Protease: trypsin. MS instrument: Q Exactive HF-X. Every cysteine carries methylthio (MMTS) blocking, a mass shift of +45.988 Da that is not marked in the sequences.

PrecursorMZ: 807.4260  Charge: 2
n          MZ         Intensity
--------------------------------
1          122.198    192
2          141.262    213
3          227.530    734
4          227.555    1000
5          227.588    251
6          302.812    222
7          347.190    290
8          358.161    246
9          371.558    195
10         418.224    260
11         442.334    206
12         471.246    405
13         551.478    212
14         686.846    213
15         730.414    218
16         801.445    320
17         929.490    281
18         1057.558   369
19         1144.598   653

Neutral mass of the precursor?
Result 1612.837 Da; calc: (m/z − 1.00728) × 2.

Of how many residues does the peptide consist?
15 amino acid residues.

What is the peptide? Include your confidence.
IQDLSQQAQLAAAEK
Confidence in the match: confident, 99%

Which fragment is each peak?
347.190 [y3], 418.224 [y4], 730.414 [y7], 801.445 [y8], 929.490 [y9], 1057.558 [y10], 1144.598 [y11], 686.846 [y13(2+)], 471.246 [y5-H2O]

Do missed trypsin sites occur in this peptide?
There are none.

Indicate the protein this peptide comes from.
Nascent polypeptide-associated complex subunit alpha-2 (NACA2, Q9H009), residues 128 to 142.

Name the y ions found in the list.
y3, y4, y7, y8, y9, y10, y11 and y13.